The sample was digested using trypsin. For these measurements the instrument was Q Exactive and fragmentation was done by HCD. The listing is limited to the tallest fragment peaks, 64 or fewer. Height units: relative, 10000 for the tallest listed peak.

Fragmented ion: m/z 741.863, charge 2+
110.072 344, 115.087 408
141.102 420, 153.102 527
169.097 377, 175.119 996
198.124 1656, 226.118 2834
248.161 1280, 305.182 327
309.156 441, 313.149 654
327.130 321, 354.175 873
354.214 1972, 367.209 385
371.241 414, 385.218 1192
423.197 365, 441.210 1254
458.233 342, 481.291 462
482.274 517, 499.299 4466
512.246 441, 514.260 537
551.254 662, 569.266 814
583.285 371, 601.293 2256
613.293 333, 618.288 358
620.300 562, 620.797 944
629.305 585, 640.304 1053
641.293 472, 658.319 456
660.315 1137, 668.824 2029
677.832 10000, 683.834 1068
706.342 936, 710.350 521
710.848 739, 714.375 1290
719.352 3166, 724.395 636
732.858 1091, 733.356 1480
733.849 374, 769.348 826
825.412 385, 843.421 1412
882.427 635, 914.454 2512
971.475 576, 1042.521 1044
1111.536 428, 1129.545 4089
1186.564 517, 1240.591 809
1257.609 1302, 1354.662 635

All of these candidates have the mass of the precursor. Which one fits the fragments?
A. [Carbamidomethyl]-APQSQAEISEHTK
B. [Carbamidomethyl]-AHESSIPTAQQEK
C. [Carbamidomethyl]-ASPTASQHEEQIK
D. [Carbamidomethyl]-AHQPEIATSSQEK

A, i.e. [Carbamidomethyl]-APQSQAEISEHTK.

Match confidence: strong, 90%
Peak labels:
110.07: immonium H
198.12: a2
226.12: b2
248.16: y2
313.15: int. PQS
354.18: b3
367.21: y3-18
385.22: y3
423.20: b4-18
441.21: b4
512.25: int. PQSQA
514.26: y4
551.25: b5-18
569.27: b5
583.29: y5-18
601.29: y5
618.29: b11^2
620.30: y11-18^2
620.80: y11-17^2
629.31: y11^2
640.30: b6
668.82: y12-18^2
677.83: y12^2
714.38: y6
732.86: prec-18^2
733.36: prec-17^2
769.35: b7
825.41: y7-18
843.42: y7
882.43: b8
914.45: y8
1042.52: y9
1111.54: y10-18
1129.55: y10
1240.59: y11-17
1257.61: y11
1354.66: y12